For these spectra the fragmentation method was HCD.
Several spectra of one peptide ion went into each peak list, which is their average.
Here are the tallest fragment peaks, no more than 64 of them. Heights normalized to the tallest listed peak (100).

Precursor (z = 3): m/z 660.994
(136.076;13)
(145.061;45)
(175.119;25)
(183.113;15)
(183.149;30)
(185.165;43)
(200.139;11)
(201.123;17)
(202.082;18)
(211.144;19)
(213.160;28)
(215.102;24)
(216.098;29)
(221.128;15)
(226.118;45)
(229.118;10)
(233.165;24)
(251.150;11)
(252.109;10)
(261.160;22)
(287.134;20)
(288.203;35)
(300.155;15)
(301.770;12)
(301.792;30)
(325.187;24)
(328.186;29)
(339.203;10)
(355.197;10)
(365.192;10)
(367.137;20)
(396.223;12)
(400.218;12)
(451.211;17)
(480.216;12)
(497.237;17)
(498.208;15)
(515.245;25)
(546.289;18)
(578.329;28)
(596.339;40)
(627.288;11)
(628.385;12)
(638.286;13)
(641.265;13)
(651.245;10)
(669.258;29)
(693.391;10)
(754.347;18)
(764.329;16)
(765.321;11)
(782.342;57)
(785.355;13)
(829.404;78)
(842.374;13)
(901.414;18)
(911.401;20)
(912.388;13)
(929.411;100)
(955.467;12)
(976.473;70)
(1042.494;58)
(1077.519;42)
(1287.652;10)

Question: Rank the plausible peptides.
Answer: {"LPQVASPLTFAT[Phospho]EEEIR": 0.99}

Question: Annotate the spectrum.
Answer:
175.119  y1
288.203  y2
546.289  y4
211.144  b2
339.203  b3
596.339  b6
693.391  b7
400.218  y3-NH3
829.404  y7-H3PO4
976.473  y8-H3PO4
1077.519  y9-H3PO4
1287.652  y11-H3PO4
578.329  b6-H2O
183.149  a2
325.187  internal PQV
355.197  internal VASP
396.223  internal PQVA